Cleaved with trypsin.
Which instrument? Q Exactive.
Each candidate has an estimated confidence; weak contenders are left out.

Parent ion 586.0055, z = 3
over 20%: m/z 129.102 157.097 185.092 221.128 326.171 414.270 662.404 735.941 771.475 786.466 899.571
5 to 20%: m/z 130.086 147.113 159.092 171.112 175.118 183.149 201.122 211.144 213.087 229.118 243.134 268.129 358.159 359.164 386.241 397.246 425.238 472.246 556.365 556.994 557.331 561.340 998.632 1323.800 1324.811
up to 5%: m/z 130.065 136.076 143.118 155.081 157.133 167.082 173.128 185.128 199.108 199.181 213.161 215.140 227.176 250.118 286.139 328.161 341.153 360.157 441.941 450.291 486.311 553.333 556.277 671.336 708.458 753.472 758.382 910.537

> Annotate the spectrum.
147.113 y1, 414.270 y4, 561.340 y5, 771.475 y7, 386.241 y7²⁺, 899.571 y8, 450.291 y8²⁺, 998.632 y9, 556.365 y10²⁺, 1323.800 y12, 662.404 y12²⁺, 735.941 y13²⁺, 786.466 y14²⁺, 556.994 y15³⁺, 185.092 b2, 286.139 b3, 129.102 y1-H2O, 130.086 y1-NH3, 397.246 y4-NH3, 167.082 b2-H2O, 268.129 b3-H2O, 157.097 a2, 143.118 internal-GL-CO, 155.081 internal-PG, 171.112 internal-GL, 183.149 internal-PL-CO, 199.108 internal-PT, 201.122 internal-DL-CO, 211.144 internal-PL, 213.087 internal-PD, 213.161 internal-LV, 229.118 internal-DL, 326.171 internal-PDL, 360.157 internal-FPD, 425.238 internal-PDLV, 553.333 internal-PDLVK, 671.336 internal-PTFPDL, 557.331 y15³⁺ M+1, 1324.811 y12 M+1

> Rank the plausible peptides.
1) SPTFPDLVKPLFPGLK: 0.99